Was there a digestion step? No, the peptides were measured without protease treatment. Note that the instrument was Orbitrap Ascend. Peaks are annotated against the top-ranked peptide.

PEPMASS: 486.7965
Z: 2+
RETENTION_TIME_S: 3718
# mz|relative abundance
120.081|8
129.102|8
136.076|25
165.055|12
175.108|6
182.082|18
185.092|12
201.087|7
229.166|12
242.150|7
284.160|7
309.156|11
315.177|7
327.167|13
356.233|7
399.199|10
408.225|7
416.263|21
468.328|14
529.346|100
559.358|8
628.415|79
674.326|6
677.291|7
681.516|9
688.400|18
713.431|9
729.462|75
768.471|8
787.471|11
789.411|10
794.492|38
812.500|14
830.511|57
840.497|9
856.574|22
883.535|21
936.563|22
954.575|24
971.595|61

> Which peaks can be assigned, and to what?
242.150: y(2)-H2O, 327.167: b(4)-H2O, 356.233: y(6)-H2O++, 416.263: y(3), 529.346: y(4), 628.415: y(5), 713.431: b(7), 729.462: y(6), 812.500: y(7)-H2O, 830.511: y(7), 883.535: y(8)-H2O

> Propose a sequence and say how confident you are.
AATTVLRQL
Match probability: 99%
Could also be: n/a

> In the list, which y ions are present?
y3, y4, y5, y6 and y7.

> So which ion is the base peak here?
Peak m/z 529.346 -> y(4): the last 4 residues (LRQL), charge 1+.

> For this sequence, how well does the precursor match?
The m/z should be 486.7955 in theory, so the error is +2.1 ppm.